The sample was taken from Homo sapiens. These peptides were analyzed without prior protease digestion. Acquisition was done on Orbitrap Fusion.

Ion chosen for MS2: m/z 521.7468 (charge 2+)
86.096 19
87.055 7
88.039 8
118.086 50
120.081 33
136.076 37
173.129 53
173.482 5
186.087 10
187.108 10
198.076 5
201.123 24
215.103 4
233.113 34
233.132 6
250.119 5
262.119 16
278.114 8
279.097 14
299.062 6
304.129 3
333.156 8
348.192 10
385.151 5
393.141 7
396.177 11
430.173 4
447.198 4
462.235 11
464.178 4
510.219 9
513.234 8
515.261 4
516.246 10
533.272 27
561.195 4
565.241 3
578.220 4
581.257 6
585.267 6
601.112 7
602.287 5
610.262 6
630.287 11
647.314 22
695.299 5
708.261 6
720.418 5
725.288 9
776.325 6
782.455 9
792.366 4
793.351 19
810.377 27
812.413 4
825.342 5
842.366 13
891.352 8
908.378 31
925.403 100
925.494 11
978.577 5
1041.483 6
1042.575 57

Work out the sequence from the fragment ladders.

From precursor m/z 521.7468 and charge 2+, the neutral mass comes to 1041.479 Da.

y-ion series, C-terminus onward, starting at 19.018 (water plus a proton):
y1 118.086: +99.068 = V
y2 233.113: +115.027 = D
y3 396.177: +163.064 = Y
y4 510.219: +114.042 = N
y5 581.257: +71.038 = A
y6 695.299: +114.042 = N
y7 842.366: +147.067 = F
MH+ - last y ion: 200.12 = a gap consistent with L/I + S, or T + V

The b series is read from the N-terminus and starts from a proton (1.007):
b2 201.123: +200.116 = a gap consistent with L/I + S, or T + V
b3 348.192: +147.069 = F
b4 462.235: +114.043 = N
b5 533.272: +71.037 = A
b6 647.314: +114.042 = N
b7 810.377: +163.063 = Y
b8 925.403: +115.026 = D
Last b ion to MH+ minus water: 99.07 = V

These singly charged ions give only part of the sequence: [gap 200.116]FNANYDV.

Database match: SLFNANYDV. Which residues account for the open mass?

Gap 200.116 -> SL (200.116)
Its calculated mass is 1041.477 Da, and the precursor gives 1041.479.

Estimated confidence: very high, 99%
Fragment matches:
Imm-L/I	86.096
Imm-N	87.055
Imm-D	88.039
y1+	118.086
Imm-F	120.081
Imm-Y	136.076
a2+	173.129
NA internal	186.087
b2+	201.123
y2-H2O+	215.103
y2+	233.113
NY-CO internal	250.119
FN internal	262.119
NY internal	278.114
YD internal	279.097
FNA internal	333.156
b3+	348.192
NYD internal	393.141
y3+	396.177
FNAN internal	447.198
b4+	462.235
ANYD internal	464.178
y4+	510.219
p-NH3++	513.234
b5-H2O+	515.261
b5-NH3+	516.246
b5+	533.272
y5+	581.257
b6-NH3+	630.287
b6+	647.314
y6+	695.299
b7-H2O+	792.366
b7-NH3+	793.351
b7+	810.377
y7-NH3+	825.342
y7+	842.366
b8-NH3+	908.378
b8+	925.403